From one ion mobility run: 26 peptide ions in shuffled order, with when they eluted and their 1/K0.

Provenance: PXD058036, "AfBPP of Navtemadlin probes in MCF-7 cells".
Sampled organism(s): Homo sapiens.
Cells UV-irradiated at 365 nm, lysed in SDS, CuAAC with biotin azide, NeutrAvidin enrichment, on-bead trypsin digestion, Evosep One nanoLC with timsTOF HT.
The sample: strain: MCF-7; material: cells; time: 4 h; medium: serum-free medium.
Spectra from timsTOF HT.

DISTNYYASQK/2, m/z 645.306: 6.6 min, 1/K0 0.922
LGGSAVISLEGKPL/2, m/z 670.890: 20.1 min, 1/K0 0.943
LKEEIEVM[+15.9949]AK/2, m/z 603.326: 5.9 min, 1/K0 0.912
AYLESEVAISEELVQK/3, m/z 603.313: 20.1 min, 1/K0 0.873
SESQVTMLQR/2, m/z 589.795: 7.0 min, 1/K0 0.880
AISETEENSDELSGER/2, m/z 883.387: 6.1 min, 1/K0 1.046
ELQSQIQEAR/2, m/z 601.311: 5.6 min, 1/K0 0.885
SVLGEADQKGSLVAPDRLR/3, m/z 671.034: 9.4 min, 1/K0 0.954
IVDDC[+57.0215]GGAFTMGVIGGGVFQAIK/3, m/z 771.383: 19.9 min, 1/K0 1.027
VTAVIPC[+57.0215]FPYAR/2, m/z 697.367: 15.0 min, 1/K0 0.947
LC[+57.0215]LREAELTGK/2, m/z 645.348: 7.6 min, 1/K0 0.959
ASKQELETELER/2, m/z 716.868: 7.0 min, 1/K0 0.993
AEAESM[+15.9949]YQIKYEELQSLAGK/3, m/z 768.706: 12.9 min, 1/K0 0.896
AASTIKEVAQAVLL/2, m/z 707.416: 17.7 min, 1/K0 0.970
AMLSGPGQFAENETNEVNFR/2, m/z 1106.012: 14.2 min, 1/K0 1.211
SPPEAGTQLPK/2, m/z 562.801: 5.7 min, 1/K0 0.855
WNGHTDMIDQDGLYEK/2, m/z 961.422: 9.4 min, 1/K0 1.119
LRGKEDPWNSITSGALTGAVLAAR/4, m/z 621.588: 16.5 min, 1/K0 0.897
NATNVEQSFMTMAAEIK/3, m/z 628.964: 18.9 min, 1/K0 0.892
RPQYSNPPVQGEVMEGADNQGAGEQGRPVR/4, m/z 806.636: 7.5 min, 1/K0 0.939
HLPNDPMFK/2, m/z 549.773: 7.7 min, 1/K0 0.885
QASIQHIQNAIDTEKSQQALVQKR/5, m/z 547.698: 9.1 min, 1/K0 0.861
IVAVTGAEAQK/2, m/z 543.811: 5.4 min, 1/K0 0.862
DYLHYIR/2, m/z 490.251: 9.2 min, 1/K0 0.867
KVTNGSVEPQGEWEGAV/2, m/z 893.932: 9.4 min, 1/K0 1.102
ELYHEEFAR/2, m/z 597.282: 7.0 min, 1/K0 0.880